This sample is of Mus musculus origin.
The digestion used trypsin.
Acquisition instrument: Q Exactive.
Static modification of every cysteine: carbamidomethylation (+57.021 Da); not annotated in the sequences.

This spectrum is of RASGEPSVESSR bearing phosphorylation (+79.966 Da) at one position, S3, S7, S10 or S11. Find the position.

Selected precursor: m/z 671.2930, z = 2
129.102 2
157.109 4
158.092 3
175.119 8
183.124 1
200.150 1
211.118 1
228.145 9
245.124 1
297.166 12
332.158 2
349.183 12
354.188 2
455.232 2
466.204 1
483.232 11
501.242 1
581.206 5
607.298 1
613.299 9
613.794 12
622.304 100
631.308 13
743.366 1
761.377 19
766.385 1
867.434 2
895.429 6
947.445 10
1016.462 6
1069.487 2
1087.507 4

Modified at S3: RAS(ph)GEPSVESSR. b5 at 581.206, y7 at 761.377 and y9 at 947.445 will fit S3 but will not fit S7. ion(s): y3 at 349.183, y7 at 761.377 and y9 at 947.445 | fits: S3 | does not fit: S10. For y3 at 349.183, y7 at 761.377 and y9 at 947.445, S3 gives a match and placement on S11 gives none.

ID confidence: high
Peak identities:
y1 +R	175.12
y3 +SS	349.18
y7	761.38
y9 +GE	947.45
b2 +RA	228.15
b5 +S(ph)GE	581.21
y1-H2O	157.11
y1-NH3	158.09
y2-NH3	245.12
y3-NH3	332.16
y7-H2O	743.37
y10-H3PO4	1016.46
y11-H3PO4	1087.51
b2-NH3	211.12
b3-H3PO4	297.17
b4-H3PO4	354.19
b5-H3PO4	483.23
b8-H3PO4	766.39
b9-H3PO4	895.43
b11-H3PO4	1069.49
a2	200.15
prec-H3PO4++	622.30